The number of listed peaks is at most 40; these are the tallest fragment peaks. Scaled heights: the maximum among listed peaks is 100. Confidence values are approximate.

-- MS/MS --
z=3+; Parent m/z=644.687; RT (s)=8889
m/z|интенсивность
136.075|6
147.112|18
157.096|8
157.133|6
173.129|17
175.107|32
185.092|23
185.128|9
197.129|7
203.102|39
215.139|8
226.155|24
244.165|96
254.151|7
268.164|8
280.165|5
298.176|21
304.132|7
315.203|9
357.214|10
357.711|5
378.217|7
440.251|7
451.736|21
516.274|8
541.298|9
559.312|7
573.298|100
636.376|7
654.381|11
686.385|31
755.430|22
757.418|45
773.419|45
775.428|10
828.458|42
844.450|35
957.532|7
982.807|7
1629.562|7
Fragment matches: y1 at 147.112; internal AL-CO at 157.133; a2 at 175.107; b2-H2O at 185.092; internal AL at 185.128; internal TL-H2O at 197.129; b2 at 203.102; internal TL at 215.139; y2-H2O at 226.155; y2 at 244.165; b3-H2O at 298.176; internal TMA at 304.132; y3 at 315.203; internal LTAA at 357.214; y5 at 516.274; b6-H2O at 541.298; b6 at 559.312; y6 at 573.298; b7-H2O at 654.381; y7 at 686.385; b8-H2O at 755.430; y8 at 773.419; y9 at 844.450; y10 at 957.532
Peptide call: TTLTAALTMALASLGNSAPK [0.95]
Mods: none
Molecular formula: C83H146N22O28S
Backbone bonds with an ion: 11 of 19
Order not fixed by the main ion series: L3-A6, L7-A10, N16-S17

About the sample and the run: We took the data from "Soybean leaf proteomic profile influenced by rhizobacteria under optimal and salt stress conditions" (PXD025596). Taxonomy: Glycine max. Experimental condition: material: leaf; setting: growth chamber, vermiculite; time: 28 days after planting. The peptides come from proteins digested with trypsin. Instrument | Q Exactive HF.